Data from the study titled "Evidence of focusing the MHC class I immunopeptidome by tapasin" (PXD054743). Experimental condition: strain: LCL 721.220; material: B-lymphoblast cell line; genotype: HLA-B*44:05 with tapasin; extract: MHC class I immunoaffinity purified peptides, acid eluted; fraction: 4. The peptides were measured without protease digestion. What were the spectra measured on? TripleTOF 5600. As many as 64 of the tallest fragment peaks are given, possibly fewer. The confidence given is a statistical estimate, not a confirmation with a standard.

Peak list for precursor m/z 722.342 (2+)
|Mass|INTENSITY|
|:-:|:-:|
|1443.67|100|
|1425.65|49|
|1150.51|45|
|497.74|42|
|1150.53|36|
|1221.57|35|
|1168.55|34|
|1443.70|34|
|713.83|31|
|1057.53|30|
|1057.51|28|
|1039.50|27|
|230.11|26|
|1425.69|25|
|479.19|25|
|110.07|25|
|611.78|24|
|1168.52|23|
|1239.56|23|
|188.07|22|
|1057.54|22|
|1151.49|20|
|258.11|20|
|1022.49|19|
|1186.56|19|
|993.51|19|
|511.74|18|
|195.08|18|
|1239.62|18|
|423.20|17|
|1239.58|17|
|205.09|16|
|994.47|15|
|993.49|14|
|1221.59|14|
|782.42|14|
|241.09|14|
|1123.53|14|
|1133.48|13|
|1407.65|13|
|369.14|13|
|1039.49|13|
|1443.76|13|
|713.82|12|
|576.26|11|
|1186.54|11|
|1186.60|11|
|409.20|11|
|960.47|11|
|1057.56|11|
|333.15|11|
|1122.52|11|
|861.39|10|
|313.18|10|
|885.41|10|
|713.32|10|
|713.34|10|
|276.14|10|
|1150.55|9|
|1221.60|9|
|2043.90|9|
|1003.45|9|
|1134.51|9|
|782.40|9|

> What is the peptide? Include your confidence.
QEEPVRYHEAW
Certainty: very strong

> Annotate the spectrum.
110.07 is imm(H) | 230.11 is a2+ | 258.11 is b2+ | 369.14 is b3-H2O+ | 511.74 is b8-NH3++ | 576.26 is b9-NH3++ | 611.78 is b10-NH3++ | 713.34 is prec-H2O++ | 713.82 is prec-NH3++ | 782.40 is int PVRYHE | 885.41 is b7-NH3+ | 960.47 is y7+ | 1039.50 is b8+ | 1057.53 is y8+ | 1150.53 is b9-H2O+ | 1168.55 is b9+ | 1186.56 is y9+ | 1221.57 is b10-H2O+ | 1239.58 is b10+ | 1443.67 is prec+